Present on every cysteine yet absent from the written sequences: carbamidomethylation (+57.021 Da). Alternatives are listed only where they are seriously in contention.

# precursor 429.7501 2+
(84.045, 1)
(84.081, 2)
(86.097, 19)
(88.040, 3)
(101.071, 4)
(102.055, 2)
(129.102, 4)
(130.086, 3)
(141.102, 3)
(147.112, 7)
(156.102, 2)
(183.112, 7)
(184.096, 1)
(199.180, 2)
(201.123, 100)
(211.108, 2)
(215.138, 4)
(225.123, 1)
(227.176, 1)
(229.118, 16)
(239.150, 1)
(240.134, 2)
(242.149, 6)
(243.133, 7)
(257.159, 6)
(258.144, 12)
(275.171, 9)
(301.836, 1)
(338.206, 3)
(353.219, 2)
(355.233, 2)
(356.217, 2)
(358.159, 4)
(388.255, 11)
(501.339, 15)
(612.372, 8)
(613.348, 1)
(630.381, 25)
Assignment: DLELLQK (confidence 99%)
Mods: none | Molecular formula: C38H67N9O13 | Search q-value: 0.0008 | Source protein: Importin N-terminal domain-containing protein (SMACR_02551, A0A8S8ZGY0) | Protein positions: 934-940 | Species: Sordaria macrospora | Stretches of unproven order: D1-L2
What each peak is: {"y(1)": 147.112, "y(2)": 275.171, "y(3)": 388.255, "y(4)": 501.339, "y(5)": 630.381, "b(2)": 229.118, "b(3)": 358.159, "y(1)-H2O": 129.102, "y(1)-NH3": 130.086, "y(2)-H2O": 257.159, "y(2)-NH3": 258.144, "y(5)-H2O": 612.372, "y(5)-NH3": 613.348, "b(2)-H2O": 211.108, "a(1)": 88.040, "a(2)": 201.123, "LL-CO internal": 199.180, "LE-CO internal": 215.138, "LE-H2O internal": 225.123, "LL internal": 227.176, "LQ internal": 242.149, "LE internal": 243.133, "LEL-H2O internal": 338.206, "LLQ internal": 355.233, "LEL internal": 356.217, "immonium E-H2O": 84.045, "immonium K-NH3": 84.081, "immonium L/I": 86.097, "immonium Q": 101.071, "immonium E": 102.055}

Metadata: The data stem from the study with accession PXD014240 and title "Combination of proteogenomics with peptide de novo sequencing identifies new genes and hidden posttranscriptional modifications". Species sampled: Sordaria macrospora. Sample conditions: strain: R19027 (wild type); genotype: wild type; genome: PRJNA391581; material: mycelium; time: 7 days; medium: BMM liquid medium; method: trypsin digestion, pH 8. Proteins were digested with trypsin.